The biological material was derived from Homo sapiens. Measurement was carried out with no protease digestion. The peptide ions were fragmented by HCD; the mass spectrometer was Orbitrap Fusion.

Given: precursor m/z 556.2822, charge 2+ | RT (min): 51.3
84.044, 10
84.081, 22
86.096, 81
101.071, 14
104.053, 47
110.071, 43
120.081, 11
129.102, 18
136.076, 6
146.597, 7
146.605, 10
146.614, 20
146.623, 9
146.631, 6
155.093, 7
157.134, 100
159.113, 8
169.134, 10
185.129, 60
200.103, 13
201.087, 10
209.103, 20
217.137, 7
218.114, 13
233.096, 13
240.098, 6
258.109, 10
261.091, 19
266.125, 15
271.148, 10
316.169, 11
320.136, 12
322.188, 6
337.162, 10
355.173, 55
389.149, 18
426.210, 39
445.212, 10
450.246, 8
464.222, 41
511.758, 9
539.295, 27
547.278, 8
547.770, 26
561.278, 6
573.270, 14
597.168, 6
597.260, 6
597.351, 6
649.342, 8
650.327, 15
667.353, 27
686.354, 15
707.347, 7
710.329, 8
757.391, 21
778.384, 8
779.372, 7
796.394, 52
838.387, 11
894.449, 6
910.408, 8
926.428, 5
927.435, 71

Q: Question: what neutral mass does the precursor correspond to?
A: 1110.550 Da, where the mass equals 2 times (m/z − 1.00728).

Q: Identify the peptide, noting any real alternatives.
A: ALMEQIAHQA - 0.99

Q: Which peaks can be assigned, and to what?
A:
84.04: imm(E-H2O)
86.10: imm(L/I)
101.07: imm(Q)
104.05: imm(M)
110.07: imm(H)
157.13: a2+
185.13: b2+
200.10: y2-H2O+
201.09: y2-NH3+
209.10: internal AH
218.11: y2+
233.10: internal ME-CO
240.10: internal EQ-H2O
258.11: internal EQ
261.09: internal ME
266.13: internal HQ
316.17: b3+
322.19: internal IAH
337.16: y3-H2O+
355.17: y3+
389.15: internal MEQ
426.21: y4+
445.21: b4+
450.25: internal QIAH
464.22: y8++
511.76: b9++
539.30: y5+
547.28: p-H2O++
547.77: p-NH3++
573.27: b5+
650.33: y6-NH3+
667.35: y6+
686.35: b6+
757.39: b7+
778.38: y7-H2O+
779.37: y7-NH3+
796.39: y7+
894.45: b8+
910.41: y8-NH3+
927.44: y8+